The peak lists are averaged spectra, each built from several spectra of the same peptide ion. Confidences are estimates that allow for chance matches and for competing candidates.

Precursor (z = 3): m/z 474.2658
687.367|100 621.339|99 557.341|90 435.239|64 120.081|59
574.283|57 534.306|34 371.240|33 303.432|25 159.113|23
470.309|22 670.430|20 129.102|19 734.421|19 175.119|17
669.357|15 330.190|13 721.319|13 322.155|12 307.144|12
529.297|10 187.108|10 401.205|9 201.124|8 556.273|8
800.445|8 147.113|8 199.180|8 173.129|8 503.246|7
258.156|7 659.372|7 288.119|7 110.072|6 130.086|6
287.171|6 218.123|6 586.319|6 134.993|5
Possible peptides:
1) TGKTDALLSVIM(ox)R | 0.99
PTMs: oxidation on M12; Molecular formula: C60H109N17O20S; Theoretical neutral mass: 1419.7756 Da; Share of listed intensity explained: 78%; Cleavages seen: 9 of 12; Residues whose order the peaks leave open: T1-K3, T4-D5
Peak annotations:
- 175.119: y1
- 322.155: y2
- 435.239: y3
- 218.123: y3++
- 534.306: y4
- 621.339: y5
- 734.421: y6
- 287.171: b3
- 503.246: b5
- 574.283: b6
- 687.367: b7
- 800.445: b8
- 258.156: y2-CH4SO
- 371.240: y3-CH4SO
- 470.309: y4-CH4SO
- 557.341: y5-CH4SO
- 670.430: y6-CH4SO
- 556.273: b6-H2O
- 669.357: b7-H2O
- 659.372: a7
- 159.113: internal SV-CO
- 173.129: internal LS-CO
- 187.108: internal SV
- 201.124: internal LS
- 288.119: internal TDA
- 401.205: internal TDAL

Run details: Taxonomy: Escherichia coli. Fragment ions were generated by HCD.